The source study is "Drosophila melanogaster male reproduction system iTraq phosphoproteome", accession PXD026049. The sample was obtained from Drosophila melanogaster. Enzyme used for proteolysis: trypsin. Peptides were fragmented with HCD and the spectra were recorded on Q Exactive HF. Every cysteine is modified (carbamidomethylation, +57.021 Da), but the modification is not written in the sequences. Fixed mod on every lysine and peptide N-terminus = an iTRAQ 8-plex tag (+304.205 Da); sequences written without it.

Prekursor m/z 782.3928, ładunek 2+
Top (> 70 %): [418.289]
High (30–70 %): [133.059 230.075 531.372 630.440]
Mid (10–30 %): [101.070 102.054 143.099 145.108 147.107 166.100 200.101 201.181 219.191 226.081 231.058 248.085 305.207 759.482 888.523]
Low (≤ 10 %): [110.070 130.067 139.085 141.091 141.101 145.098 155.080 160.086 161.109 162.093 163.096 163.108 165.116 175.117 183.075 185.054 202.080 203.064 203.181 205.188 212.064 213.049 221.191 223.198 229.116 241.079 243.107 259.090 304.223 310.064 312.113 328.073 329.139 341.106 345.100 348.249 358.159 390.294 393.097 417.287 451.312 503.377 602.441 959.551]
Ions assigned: 133.059 is y1 | 248.085 is y2 | 418.289 is b1 | 531.372 is b2 | 630.440 is b3 | 759.482 is b4 | 888.523 is b5 | 959.551 is b6 | 230.075 is y2-H2O | 231.058 is y2-NH3 | 345.100 is y3-H2O | 390.294 is a1 | 503.377 is a2 | 602.441 is a3 | 200.101 is AQ internal | 229.116 is VE internal | 241.079 is EE-H2O internal | 243.107 is QN internal | 259.090 is EE internal | 329.139 is EAQ internal | 358.159 is VEE internal | 101.070 is imm(Q) | 102.054 is imm(E) | 305.207 is intact tag
Putative IDs:
  LIVEEAQNDDN, almost certain, 99%
Chemical formula: C58[13C]7H106N17[15N]O26; Theoretical neutral mass: 1562.7731 Da; Share of listed intensity explained: 62%; Backbone bonds with an ion: 8 of 10; Precursor neutral mass: 1562.771 Da; Termini: one end was not made by the enzyme